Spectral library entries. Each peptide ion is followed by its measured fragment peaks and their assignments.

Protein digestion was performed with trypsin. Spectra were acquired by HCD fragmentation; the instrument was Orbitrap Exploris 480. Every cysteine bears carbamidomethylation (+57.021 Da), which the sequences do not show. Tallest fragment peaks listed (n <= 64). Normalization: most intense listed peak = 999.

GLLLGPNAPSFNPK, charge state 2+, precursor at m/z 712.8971
[1148.5769,63] [1141.5966,241] [y11] [1098.5607,57] [1028.5153,999] [y10] [1011.4969,55] [977.5190,67] [971.4922,593] [y9] [884.4510,77]
[874.4385,85] [y8] [872.4651,70] [839.4413,74] [837.4313,56] [819.9004,104] [817.5087,57] [808.4050,61] [785.3537,65]
[760.3968,138] [y7] [755.8687,78] [746.4619,118] [723.3870,63] [704.3801,59] [prec-NH3(2+)] [699.3351,109] [698.3444,70] [689.3581,508] [y6]
[648.8020,61] [616.3387,96] [590.3682,98] [571.3049,80] [y11(2+)] [514.7615,84] [y10(2+)] [486.2505,242] [y9(2+)] [426.3069,92] [341.2184,170]
[340.1602,69] [int(GPNA)] [313.2232,77] [284.1962,653] [b3] [244.1651,111] [y2] [243.1324,82] [242.1496,63] [239.1750,106] [228.1341,104]
[226.1541,82] [y2-H2O] [226.1179,68] [219.1488,173] [215.1386,211] [213.0868,84] [212.1028,73] [int(PN)] [199.1799,88] [187.1437,123]
[185.1286,57] [183.1490,88] [175.1189,179] [171.1126,198] [b2] [159.0915,181] [157.1332,99] [147.1124,56] [y1] [143.1176,112] [a2]
[136.0757,99] [133.0430,86] [129.1021,593] [y1-H2O] [120.0807,629] [immonium F] [115.0865,53] [110.0711,120] [102.0549,187] [101.0708,220]
Confidence: 0.99

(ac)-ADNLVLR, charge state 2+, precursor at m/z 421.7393
[754.4236,62] [744.3725,77] [740.3939,66] [729.4254,552] [y6] [728.3608,53] [726.4288,55] [712.3987,826] [y6-NH3] [711.3494,83]
[697.3942,75] [694.3858,82] [657.3292,88] [640.3061,81] [614.3956,361] [y5] [600.3072,165] [597.3709,181] [y5-NH3] [586.3670,53]
[582.3698,87] [580.3448,66] [554.3723,54] [513.2823,71] [511.3342,74] [510.3384,52] [500.3538,403] [y4] [490.2778,107]
[483.3391,60] [456.2084,83] [b4] [412.7285,68] [397.2046,183] [387.2705,999] [y3] [379.1968,77] [372.6880,77] [355.6831,68]
[343.1214,274] [b3] [341.2296,74] [315.1284,57] [a3] [298.1401,56] [298.1030,150] [290.6761,62] [288.2022,650] [y2] [275.1239,55]
[271.1739,107] [y2-NH3] [260.0866,130] [242.1488,51] [230.0767,441] [int(DN)] [229.0808,185] [b2] [212.0669,51] [202.0815,70] [int(DN-CO)] [200.1393,75]
[185.0562,54] [175.1184,615] [y1] [159.0765,61] [158.0925,56] [y1-NH3] [157.1330,107] [145.0604,179] [136.0752,191] [131.1180,82]
[129.1019,280] [120.0807,235] [117.0660,79] [114.0547,902] [b1] [112.0872,72] [immonium R-NH3] [110.0713,104] [102.0546,117] [101.0708,165]
Confidence: 0.99

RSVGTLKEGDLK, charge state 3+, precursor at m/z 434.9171
[742.4557,58] [b7] [689.3842,128] [y6] [632.3977,32] [631.3867,116] [614.3609,285] [b6] [596.3466,37] [b6-H2O] [587.8294,50] [587.3633,56]
[586.3687,125] [a6] [578.8252,31] [b11(2+)] [570.3345,46] [564.8180,61] [y11-H2O(2+)] [561.2853,181] [y5] [549.2664,42] [543.2731,81] [y5-H2O] [541.2808,41]
[524.7684,50] [524.2755,45] [522.2766,648] [b10(2+)] [519.7711,64] [519.5251,50] [513.2739,88] [b10-H2O(2+)] [501.2771,216] [b5] [492.0157,57]
[486.2853,57] [483.2704,59] [b5-H2O] [464.7653,39] [b9(2+)] [464.2532,59] [464.0064,33] [432.2433,59] [y4] [430.1977,57] [428.9135,192] [prec-H2O(3+)]
[427.7519,42] [b8-H2O(2+) iso1] [427.2511,40] [b8-H2O(2+)] [425.9196,48] [423.2359,29] [420.2397,31] [413.2491,190] [412.9136,160] [400.2315,56] [b4]
[345.1956,58] [y6(2+)] [322.9172,66] [302.1005,45] [int(EGD)] [295.6858,34] [260.1963,514] [y2] [242.1865,68] [y2-H2O] [241.0825,42] [240.1347,39]
[212.9468,86] [210.9500,203] [208.9528,58] [197.1287,50] [175.1188,82] [147.1126,321] [y1] [136.0760,52] [133.0436,34]
[130.0865,179] [y1-NH3] [129.1021,999] [y1-H2O] [129.0668,33] [120.0810,51] [110.0712,135] [104.0531,70] [102.0548,179] [immonium E] [101.0710,43]
Confidence: 0.99

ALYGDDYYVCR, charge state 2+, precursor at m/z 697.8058
[1210.4839,270] [y9] [1047.4175,424] [y8] [1017.5394,132] [990.3995,127] [y7] [980.7763,128] [980.4522,146] [942.1144,114] [899.4267,297]
[899.0954,308] [898.7609,248] [875.3690,143] [y6] [870.4640,204] [861.0853,142] [860.7505,207] [860.4213,192] [845.7404,160]
[845.4154,154] [818.3969,121] [818.0690,221] [817.7373,251] [817.4091,212] [800.3870,114] [800.0573,128] [799.4299,143]
[775.0541,139] [774.7225,237] [774.3889,191] [760.3483,180] [y5] [759.4017,381] [731.7002,138] [694.8258,156] [694.5784,554]
[694.3328,999] [694.0883,929] [693.8387,290] [693.6954,192] [693.3611,219] [690.0770,201] [689.8299,247] [689.5814,177]
[689.3473,139] [681.2684,257] [637.3416,231] [634.5584,195] [634.3080,196] [597.2824,158] [y4] [589.2236,307] [559.2398,292]
[485.3082,158] [304.1611,148] [288.2025,122] [272.1712,280] [245.0765,246] [217.0814,239] [199.0712,121] [185.1283,156] [b2]
[175.1187,258] [y1] [157.1335,375] [a2] [136.0756,988] [immonium Y] [129.1022,488] [120.0807,501] [110.0712,251] [102.0549,802] [101.0709,160]
Confidence: 0.99

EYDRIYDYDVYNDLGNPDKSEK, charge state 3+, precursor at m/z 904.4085
[1725.6969,96] [1724.7146,100] [b13] [1495.6390,141] [b11] [1379.6414,175] [y12] [1362.6208,74] [y12-NH3] [1332.5736,653] [b10] [1320.6523,104] [1314.5602,68] [b10-H2O]
[1283.0560,89] [b21(2+)] [1233.5063,761] [b9] [1218.5566,78] [1216.5726,394] [y11] [1215.5211,70] [1205.6145,71] [1199.5421,109] [y11-NH3] [1118.4725,104] [b8]
[1102.5322,234] [y10] [1077.5546,77] [1057.5294,93] [987.5107,229] [y9] [983.4552,76] [963.5168,73] [958.4541,164] [955.4141,286] [b7]
[937.4012,110] [b7-H2O] [898.4055,152] [prec-H2O(3+)] [896.4468,114] [887.4062,74] [878.9013,94] [y15(2+)] [874.4244,615] [y8] [872.4312,102] [871.4262,69]
[863.3500,77] [862.8602,119] [b13(2+)] [840.3860,125] [b6] [822.3748,81] [b6-H2O] [817.4036,132] [y7] [782.3906,100] [739.8596,109] [y13(2+)] [703.3605,473] [y6]
[690.3235,191] [y12(2+)] [681.3480,98] [677.3201,82] [b5] [667.2968,98] [b10(2+) iso1] [666.7933,93] [b10(2+)] [659.3154,76] [b5-H2O] [646.3502,75] [641.3378,201]
[617.2546,206] [b9(2+)] [608.7953,129] [y11(2+)] [551.7687,70] [y10(2+)] [494.2587,154] [y9(2+)] [491.2812,162] [y4] [394.1223,93] [int(DYD)] [393.1384,202] [int(YND)] [363.1870,166] [y3]
[341.1806,116] [int(PDK)] [279.0958,114] [int(YD)] [175.1183,67] [147.1125,194] [y1] [136.0755,999] [immonium Y] [130.0860,82] [y1-NH3] [129.1020,284] [y1-H2O] [100.5284,106]
Confidence: 0.99